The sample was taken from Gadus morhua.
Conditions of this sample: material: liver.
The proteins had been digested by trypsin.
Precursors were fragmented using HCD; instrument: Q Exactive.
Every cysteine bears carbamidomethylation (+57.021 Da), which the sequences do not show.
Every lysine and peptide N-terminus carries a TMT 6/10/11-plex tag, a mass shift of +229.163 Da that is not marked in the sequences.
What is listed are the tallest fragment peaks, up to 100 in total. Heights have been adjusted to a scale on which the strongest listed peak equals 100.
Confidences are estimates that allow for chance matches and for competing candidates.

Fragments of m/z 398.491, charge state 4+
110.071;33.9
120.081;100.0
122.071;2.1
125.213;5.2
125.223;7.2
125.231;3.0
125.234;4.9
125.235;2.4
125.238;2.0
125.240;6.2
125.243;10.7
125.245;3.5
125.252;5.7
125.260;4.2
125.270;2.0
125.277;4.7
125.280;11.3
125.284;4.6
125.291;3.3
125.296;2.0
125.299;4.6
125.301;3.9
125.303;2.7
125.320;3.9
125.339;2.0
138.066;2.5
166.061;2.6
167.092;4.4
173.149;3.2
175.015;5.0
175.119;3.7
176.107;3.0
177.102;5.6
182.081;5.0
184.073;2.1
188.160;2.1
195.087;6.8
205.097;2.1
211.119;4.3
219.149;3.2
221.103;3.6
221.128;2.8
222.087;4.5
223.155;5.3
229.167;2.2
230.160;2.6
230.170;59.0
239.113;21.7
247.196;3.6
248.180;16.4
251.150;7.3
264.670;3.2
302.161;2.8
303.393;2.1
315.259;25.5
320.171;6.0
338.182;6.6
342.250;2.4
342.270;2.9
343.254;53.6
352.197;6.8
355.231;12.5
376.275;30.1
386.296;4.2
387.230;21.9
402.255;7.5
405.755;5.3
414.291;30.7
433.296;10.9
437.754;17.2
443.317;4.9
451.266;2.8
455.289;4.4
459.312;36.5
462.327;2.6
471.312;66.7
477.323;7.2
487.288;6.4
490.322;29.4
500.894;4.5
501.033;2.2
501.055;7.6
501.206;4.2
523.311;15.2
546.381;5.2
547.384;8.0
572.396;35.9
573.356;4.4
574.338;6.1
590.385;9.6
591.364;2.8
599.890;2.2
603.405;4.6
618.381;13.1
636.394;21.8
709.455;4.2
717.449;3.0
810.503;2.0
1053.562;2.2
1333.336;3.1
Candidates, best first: {"IAGFVTHLM(ox)K": "99%"}
Modified residues: oxidation on M9 | Calculated mass: 1589.9369 Da | Explained intensity: 69% | Bond coverage: 9 of 9 | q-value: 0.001 | Species: Gadus morhua | Neutral mass: 1589.935 Da | Order not shown by the fragments: none
Marked peaks: 110.071 [immonium H]; 120.081 [immonium F]; 177.102 [GF-CO internal]; 205.097 [GF internal]; 211.119 [TH-CO internal]; 221.103 [TH-H2O internal]; 223.155 [HL-CO internal]; 230.170 [whole tag]; 239.113 [TH internal]; 251.150 [HL internal]; 315.259 [a1]; 320.171 [VTH-H2O internal]; 338.182 [VTH internal]; 343.254 [b1]; 352.197 [THL internal]; 355.231 [y4-CH4SO(2+)]; 376.275 [y1]; 386.296 [a2]; 387.230 [y4(2+)]; 405.755 [y5-CH4SO(2+)]; 414.291 [b2]; 437.754 [y5(2+)]; 443.317 [a3]; 451.266 [VTHL internal]; 455.289 [y6-CH4SO(2+)]; 459.312 [y2-CH4SO]; 471.312 [b3]; 487.288 [y6(2+)]; 523.311 [y2]; 572.396 [y3-CH4SO]; 590.385 [a4]; 618.381 [b4]; 636.394 [y3]; 709.455 [y4-CH4SO]; 717.449 [b5]; 810.503 [y5-CH4SO]